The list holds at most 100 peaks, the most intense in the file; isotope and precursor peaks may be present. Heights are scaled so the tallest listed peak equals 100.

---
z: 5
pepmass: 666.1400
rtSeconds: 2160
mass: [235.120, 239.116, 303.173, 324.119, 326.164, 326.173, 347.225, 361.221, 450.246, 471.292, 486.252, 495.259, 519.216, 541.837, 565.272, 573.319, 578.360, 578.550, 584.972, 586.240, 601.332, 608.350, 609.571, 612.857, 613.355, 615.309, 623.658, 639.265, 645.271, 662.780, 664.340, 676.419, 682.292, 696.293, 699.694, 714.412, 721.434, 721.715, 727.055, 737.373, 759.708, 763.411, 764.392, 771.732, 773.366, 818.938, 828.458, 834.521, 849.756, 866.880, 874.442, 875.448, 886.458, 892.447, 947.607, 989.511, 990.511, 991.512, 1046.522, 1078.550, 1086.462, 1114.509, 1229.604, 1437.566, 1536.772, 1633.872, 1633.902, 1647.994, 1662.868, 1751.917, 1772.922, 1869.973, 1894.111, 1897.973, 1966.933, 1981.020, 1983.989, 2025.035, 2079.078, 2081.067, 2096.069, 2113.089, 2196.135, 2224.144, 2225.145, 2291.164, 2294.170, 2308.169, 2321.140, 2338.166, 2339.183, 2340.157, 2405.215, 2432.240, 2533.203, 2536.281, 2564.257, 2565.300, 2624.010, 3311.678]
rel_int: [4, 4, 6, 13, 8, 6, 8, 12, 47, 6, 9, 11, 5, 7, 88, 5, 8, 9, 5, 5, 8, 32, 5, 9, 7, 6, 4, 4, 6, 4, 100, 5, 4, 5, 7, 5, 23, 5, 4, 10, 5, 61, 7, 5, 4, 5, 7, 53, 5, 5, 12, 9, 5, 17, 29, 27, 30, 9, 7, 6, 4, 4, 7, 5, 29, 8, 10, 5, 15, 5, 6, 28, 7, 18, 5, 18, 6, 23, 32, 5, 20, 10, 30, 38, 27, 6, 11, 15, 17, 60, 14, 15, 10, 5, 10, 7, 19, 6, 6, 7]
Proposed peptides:
#1 KQLTHLLIYNN(deam)GEHPHQAQNPEVVDFAGR, 0.75
#2 KQLTHLLIYNNGEHPHQ(deam)AQNPEVVDFAGR, 0.10
The site of the modification is ambiguous.
Protein match: Large ribosomal subunit protein uL13 (rplM, A0A0H3C7X8) | Protein positions: 121-149
Labelled peaks for the leading candidate: y3 +AGR (303.17); y4 +F (450.25); y5 +D (565.27); y6 +V (664.34); y7 +V (763.41); y8 +E (892.45); y9 +P (989.51); y9^2 (495.26); b4 (471.29); b5 +H (608.35); b6 +L (721.43); b6^2 (361.22); b7 +L (834.52); b8 +I (947.61); b10^2 +YN (612.86); b14 (1662.87); b17 +PHQ (2025.04); b18 +A (2096.07); b19 +Q (2224.14); b20 +N (2338.17); b22 +PE (2564.26); y8-H2O (874.44); y9-H2O^2 (486.25); b20-NH3 (2321.14); a19 (2196.14); a22 (2536.28); internal HP (235.12); internal TH (239.12); internal PEV (326.17); b10^2 M+1 (613.36); y8-H2O M+1 (875.45); y9 M+1 (990.51); y9 M+2 (991.51); b19 M+1 (2225.15); b20 M+1 (2339.18)

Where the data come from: Derived from Caulobacter vibrioides NA1000. Sample details: strain: NA1000; material: whole cells. The sample was digested using trypsin. Instrument used: timsTOF Pro.